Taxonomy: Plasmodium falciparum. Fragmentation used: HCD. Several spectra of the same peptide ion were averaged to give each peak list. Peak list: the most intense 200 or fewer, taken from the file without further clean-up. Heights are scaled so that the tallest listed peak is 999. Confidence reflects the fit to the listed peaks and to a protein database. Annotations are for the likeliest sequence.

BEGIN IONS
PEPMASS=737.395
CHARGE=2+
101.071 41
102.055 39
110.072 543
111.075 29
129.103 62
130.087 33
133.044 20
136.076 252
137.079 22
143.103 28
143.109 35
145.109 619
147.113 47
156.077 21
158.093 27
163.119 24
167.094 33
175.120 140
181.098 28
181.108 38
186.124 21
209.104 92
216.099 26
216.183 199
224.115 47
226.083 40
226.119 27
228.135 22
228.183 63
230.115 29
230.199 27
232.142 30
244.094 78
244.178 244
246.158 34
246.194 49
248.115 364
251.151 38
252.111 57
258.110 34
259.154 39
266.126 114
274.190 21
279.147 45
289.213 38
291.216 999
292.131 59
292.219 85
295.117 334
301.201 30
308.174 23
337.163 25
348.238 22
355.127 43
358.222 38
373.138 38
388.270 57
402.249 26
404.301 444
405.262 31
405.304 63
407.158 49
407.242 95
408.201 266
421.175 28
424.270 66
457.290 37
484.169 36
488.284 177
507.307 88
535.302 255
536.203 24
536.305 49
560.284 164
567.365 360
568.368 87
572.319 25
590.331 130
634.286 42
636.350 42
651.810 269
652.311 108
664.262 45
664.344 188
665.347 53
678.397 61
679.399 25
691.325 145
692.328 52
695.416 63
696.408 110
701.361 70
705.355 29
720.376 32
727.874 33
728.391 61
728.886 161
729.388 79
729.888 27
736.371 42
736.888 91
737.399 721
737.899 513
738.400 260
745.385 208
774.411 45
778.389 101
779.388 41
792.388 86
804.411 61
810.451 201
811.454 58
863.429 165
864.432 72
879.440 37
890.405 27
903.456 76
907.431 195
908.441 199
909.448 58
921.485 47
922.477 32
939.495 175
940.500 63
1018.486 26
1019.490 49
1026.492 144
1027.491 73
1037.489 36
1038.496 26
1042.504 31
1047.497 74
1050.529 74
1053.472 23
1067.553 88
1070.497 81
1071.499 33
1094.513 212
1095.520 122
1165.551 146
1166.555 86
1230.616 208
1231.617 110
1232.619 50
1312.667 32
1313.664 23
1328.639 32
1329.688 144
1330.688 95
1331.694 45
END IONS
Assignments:
| m/z | ion |
|---|---|
| 291.216 | y(1) +K[iTRAQ4plex] |
| 404.301 | y(2) +I |
| 567.365 | y(3) +Y |
| 696.408 | y(4) +E |
| 810.451 | y(5) +N |
| 939.495 | y(6) +E |
| 1067.553 | y(7) +Q |
| 1230.616 | y(8) +Y |
| 244.178 | b(1) +[iTRAQ4plex]-V |
| 407.242 | b(2) +Y |
| 535.302 | b(3) +Q |
| 664.344 | b(4) +E |
| 778.389 | b(5) +N |
| 907.431 | b(6) +E |
| 1070.497 | b(7) +Y |
| 274.190 | y(1)-NH3 |
| 678.397 | y(4)-H2O |
| 921.485 | y(6)-H2O |
| 1050.529 | y(7)-NH3 |
| 890.405 | b(6)-NH3 |
| 1053.472 | b(7)-NH3 |
| 216.183 | a(1) |
| 507.307 | a(3) |
| 636.350 | a(4) |
| 879.440 | a(6) |
| 1042.504 | a(7) |
| 728.391 | precursor-H2O++ |
| 728.886 | precursor-NH3++ |
| 737.399 | precursor++ |
| 216.099 | internal EN-CO |
| 226.083 | internal EN-H2O |
| 230.115 | internal QE-CO |
| 244.094 | internal EN |
| 258.110 | internal QE |
| 292.131 | internal YQ |
| 355.127 | internal ENE-H2O |
| 373.138 | internal ENE |
| 407.158 | internal NEY |
| 421.175 | internal YQE |
| 536.203 | internal ENEY |
| 101.071 | immonium Q |
| 102.055 | immonium E |
| 136.076 | immonium Y |
| 145.109 | whole tag |
| 137.079 | immonium Y M+1 |
| 292.219 | y(1) M+1 |
| 405.304 | y(2) M+1 |
| 536.305 | b(3) M+1 |
| 568.368 | y(3) M+1 |
| 665.347 | b(4) M+1 |
| 679.399 | y(4)-H2O M+1 |
| 729.388 | precursor-NH3++ M+1 |
| 729.888 | precursor-NH3++ M+2 |
| 737.899 | precursor++ M+1 |
| 738.400 | precursor++ M+2 |
| 779.388 | b(5) M+1 |
| 811.454 | y(5) M+1 |
| 908.441 | b(6) M+1 |
| 909.448 | b(6) M+2 |
| 922.477 | y(6)-H2O M+1 |
| 940.500 | y(6) M+1 |
| 1071.499 | b(7) M+1 |
| 1231.617 | y(8) M+1 |
| 1232.619 | y(8) M+2 |
Peptide call: [iTRAQ4plex]-VYQENEYIK[iTRAQ4plex] (prob. 0.99)
Mods: an iTRAQ 4-plex tag on the N-terminus and an iTRAQ 4-plex tag on K9
Formula: C62[13C]6H104N14[15N]2O20
Monoisotopic mass: 1472.7755 Da
Matched intensity: 56%
Order taken from the database: none